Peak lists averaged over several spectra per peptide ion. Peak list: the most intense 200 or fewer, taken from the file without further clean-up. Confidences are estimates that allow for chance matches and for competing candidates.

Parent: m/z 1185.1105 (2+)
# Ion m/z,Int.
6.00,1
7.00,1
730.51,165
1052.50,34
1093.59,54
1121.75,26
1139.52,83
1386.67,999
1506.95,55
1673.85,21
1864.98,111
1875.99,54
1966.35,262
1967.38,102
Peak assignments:
y15+ 1386.67
y20+ 1864.98
y21+ +T 1966.35
b4+ 730.51
b12+ 1506.95
b17+ 1875.99
a8+ 1052.50
y21+ isotope 1967.38
First choice: [iTRAQ8plex]-VTPQPGVPPEEAGAAVAAESST
Confidence: fairly confident
Not ruled out: none
Formula: C95[13C]7H165N26[15N]O37
Calculated monoisotopic mass: 2368.2065 Da
Bond coverage: 6 of 21
Species: Arabidopsis thaliana
Order taken from the database: P3-Q4, P5-V7, P8-A12, G13-A17, A18-T22

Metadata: The sample derives from Arabidopsis thaliana. Fragmentation was done with CID. The fragment scans are low resolution (about ±0.5 m/z).